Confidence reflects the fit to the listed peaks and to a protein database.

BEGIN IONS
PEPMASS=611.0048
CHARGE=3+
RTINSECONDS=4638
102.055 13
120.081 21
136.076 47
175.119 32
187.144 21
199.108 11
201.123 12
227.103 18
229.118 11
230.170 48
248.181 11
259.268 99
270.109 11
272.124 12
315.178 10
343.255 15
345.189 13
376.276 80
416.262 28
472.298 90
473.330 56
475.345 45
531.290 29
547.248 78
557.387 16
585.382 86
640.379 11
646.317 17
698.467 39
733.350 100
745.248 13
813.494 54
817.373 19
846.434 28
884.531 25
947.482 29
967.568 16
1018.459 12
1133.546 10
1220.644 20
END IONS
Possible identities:
  (tmt)-IEILN(deam)ATLSDDQLR | 0.99
Modifications: a TMT 6/10/11-plex tag on the N-terminus and deamidation on N5 | Elemental formula: C76[13C]4H136N19[15N]O28 | Calculated monoisotopic mass: 1829.9937 Da | Error: -0.6 ppm | Protein match: UPF0738 protein YjbL (yjbL, O31610) | Location: 5-18 | Species: Bacillus subtilis | Measured neutral mass: 1829.993 Da
Fragment assignments: 733.350 is y6+ | 472.298 is b2+ | 585.382 is b3+ | 813.494 is b5+ | 230.170 is whole tag | 698.467 is b4+ | 175.119 is y1+ | 947.482 is y8+ | 531.290 is y4+ | 846.434 is y7+ | 416.262 is y3+ | 884.531 is b6+ | 646.317 is y5+ | 557.387 is a3+ | 967.568 is b7-H2O+ | 343.255 is b1+ | 102.055 is immonium E | 201.123 is int LS | 229.118 is int LN(deam) | 1133.546 is y10+

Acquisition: Biological source: Bacillus subtilis PY79. Recorded for this sample: strain: PY79; material: mature spores; extract: high pH reversed-phase peptide fraction; fraction: 1. Digest: trypsin. Which instrument? Orbitrap Fusion.